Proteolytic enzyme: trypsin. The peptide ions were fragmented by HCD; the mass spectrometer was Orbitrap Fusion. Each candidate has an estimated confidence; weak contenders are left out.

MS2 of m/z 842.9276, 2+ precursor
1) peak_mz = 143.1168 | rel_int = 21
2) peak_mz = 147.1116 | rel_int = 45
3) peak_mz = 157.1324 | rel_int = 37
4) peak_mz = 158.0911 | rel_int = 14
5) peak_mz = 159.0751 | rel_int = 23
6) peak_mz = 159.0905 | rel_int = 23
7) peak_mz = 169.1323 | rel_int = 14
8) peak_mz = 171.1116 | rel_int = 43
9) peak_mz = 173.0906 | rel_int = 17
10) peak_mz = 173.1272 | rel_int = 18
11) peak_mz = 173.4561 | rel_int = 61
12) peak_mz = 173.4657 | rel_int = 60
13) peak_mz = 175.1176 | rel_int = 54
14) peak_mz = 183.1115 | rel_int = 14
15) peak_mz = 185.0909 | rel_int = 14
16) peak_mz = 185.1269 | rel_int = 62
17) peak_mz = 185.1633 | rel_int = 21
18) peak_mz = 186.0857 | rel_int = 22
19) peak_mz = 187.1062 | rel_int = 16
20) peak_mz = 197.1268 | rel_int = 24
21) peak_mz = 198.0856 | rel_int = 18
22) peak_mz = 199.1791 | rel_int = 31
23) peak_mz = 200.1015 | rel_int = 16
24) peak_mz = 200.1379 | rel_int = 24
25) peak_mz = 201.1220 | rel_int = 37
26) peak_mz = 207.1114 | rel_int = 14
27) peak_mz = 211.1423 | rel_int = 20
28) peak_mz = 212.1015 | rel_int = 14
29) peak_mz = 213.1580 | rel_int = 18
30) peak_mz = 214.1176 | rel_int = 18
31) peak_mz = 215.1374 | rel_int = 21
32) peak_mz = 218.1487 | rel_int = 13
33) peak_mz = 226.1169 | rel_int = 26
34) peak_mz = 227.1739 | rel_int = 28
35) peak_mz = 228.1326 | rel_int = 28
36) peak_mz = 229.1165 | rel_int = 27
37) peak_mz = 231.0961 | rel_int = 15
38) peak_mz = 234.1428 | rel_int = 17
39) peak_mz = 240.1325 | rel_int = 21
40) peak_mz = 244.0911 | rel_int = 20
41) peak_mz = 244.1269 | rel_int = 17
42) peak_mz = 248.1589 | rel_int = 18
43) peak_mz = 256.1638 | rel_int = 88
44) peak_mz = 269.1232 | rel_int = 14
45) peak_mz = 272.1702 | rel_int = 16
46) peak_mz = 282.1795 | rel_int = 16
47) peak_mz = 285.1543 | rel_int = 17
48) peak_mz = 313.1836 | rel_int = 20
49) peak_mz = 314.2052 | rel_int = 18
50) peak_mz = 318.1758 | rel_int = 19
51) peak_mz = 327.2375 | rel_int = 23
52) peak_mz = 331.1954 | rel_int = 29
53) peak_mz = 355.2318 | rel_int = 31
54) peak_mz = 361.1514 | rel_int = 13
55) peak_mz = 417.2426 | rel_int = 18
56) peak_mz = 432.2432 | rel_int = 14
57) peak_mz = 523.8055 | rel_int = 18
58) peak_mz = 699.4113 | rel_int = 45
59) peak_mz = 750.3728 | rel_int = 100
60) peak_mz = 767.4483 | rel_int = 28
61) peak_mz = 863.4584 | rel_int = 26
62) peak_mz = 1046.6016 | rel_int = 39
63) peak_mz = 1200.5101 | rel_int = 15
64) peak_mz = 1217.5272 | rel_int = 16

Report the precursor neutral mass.
The m/z less the proton mass (1.00728), all multiplied by 2, is 1683.841 Da.

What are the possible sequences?
ALAVISNEYYETPSK
Probability: 99%

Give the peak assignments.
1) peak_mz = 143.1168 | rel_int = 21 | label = ?
2) peak_mz = 147.1116 | rel_int = 45 | label = y1
3) peak_mz = 157.1324 | rel_int = 37 | label = a2
4) peak_mz = 158.0911 | rel_int = 14 | label = ?
5) peak_mz = 159.0751 | rel_int = 23 | label = ?
6) peak_mz = 159.0905 | rel_int = 23 | label = ?
7) peak_mz = 169.1323 | rel_int = 14 | label = ?
8) peak_mz = 171.1116 | rel_int = 43 | label = ?
9) peak_mz = 173.0906 | rel_int = 17 | label = ?
10) peak_mz = 173.1272 | rel_int = 18 | label = ?
11) peak_mz = 173.4561 | rel_int = 61 | label = ?
12) peak_mz = 173.4657 | rel_int = 60 | label = ?
13) peak_mz = 175.1176 | rel_int = 54 | label = ?
14) peak_mz = 183.1115 | rel_int = 14 | label = ?
15) peak_mz = 185.0909 | rel_int = 14 | label = ?
16) peak_mz = 185.1269 | rel_int = 62 | label = b2
17) peak_mz = 185.1633 | rel_int = 21 | label = ?
18) peak_mz = 186.0857 | rel_int = 22 | label = ?
19) peak_mz = 187.1062 | rel_int = 16 | label = ?
20) peak_mz = 197.1268 | rel_int = 24 | label = ?
21) peak_mz = 198.0856 | rel_int = 18 | label = ?
22) peak_mz = 199.1791 | rel_int = 31 | label = ?
23) peak_mz = 200.1015 | rel_int = 16 | label = ?
24) peak_mz = 200.1379 | rel_int = 24 | label = ?
25) peak_mz = 201.1220 | rel_int = 37 | label = ?
26) peak_mz = 207.1114 | rel_int = 14 | label = ?
27) peak_mz = 211.1423 | rel_int = 20 | label = ?
28) peak_mz = 212.1015 | rel_int = 14 | label = ?
29) peak_mz = 213.1580 | rel_int = 18 | label = ?
30) peak_mz = 214.1176 | rel_int = 18 | label = ?
31) peak_mz = 215.1374 | rel_int = 21 | label = ?
32) peak_mz = 218.1487 | rel_int = 13 | label = ?
33) peak_mz = 226.1169 | rel_int = 26 | label = ?
34) peak_mz = 227.1739 | rel_int = 28 | label = ?
35) peak_mz = 228.1326 | rel_int = 28 | label = ?
36) peak_mz = 229.1165 | rel_int = 27 | label = ?
37) peak_mz = 231.0961 | rel_int = 15 | label = ?
38) peak_mz = 234.1428 | rel_int = 17 | label = y2
39) peak_mz = 240.1325 | rel_int = 21 | label = ?
40) peak_mz = 244.0911 | rel_int = 20 | label = ?
41) peak_mz = 244.1269 | rel_int = 17 | label = ?
42) peak_mz = 248.1589 | rel_int = 18 | label = ?
43) peak_mz = 256.1638 | rel_int = 88 | label = b3
44) peak_mz = 269.1232 | rel_int = 14 | label = ?
45) peak_mz = 272.1702 | rel_int = 16 | label = ?
46) peak_mz = 282.1795 | rel_int = 16 | label = ?
47) peak_mz = 285.1543 | rel_int = 17 | label = ?
48) peak_mz = 313.1836 | rel_int = 20 | label = y3-H2O
49) peak_mz = 314.2052 | rel_int = 18 | label = ?
50) peak_mz = 318.1758 | rel_int = 19 | label = ?
51) peak_mz = 327.2375 | rel_int = 23 | label = a4
52) peak_mz = 331.1954 | rel_int = 29 | label = y3
53) peak_mz = 355.2318 | rel_int = 31 | label = b4
54) peak_mz = 361.1514 | rel_int = 13 | label = ?
55) peak_mz = 417.2426 | rel_int = 18 | label = ?
56) peak_mz = 432.2432 | rel_int = 14 | label = y4
57) peak_mz = 523.8055 | rel_int = 18 | label = ?
58) peak_mz = 699.4113 | rel_int = 45 | label = ?
59) peak_mz = 750.3728 | rel_int = 100 | label = ?
60) peak_mz = 767.4483 | rel_int = 28 | label = ?
61) peak_mz = 863.4584 | rel_int = 26 | label = ?
62) peak_mz = 1046.6016 | rel_int = 39 | label = ?
63) peak_mz = 1200.5101 | rel_int = 15 | label = ?
64) peak_mz = 1217.5272 | rel_int = 16 | label = y10

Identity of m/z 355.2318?
m/z 355.2318 is due to b4, that is, the first 4 residues (ALAV), charge 1+.

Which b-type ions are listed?
b2, b3 and b4.

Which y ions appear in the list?
y1, y2, y3, y4 and y10.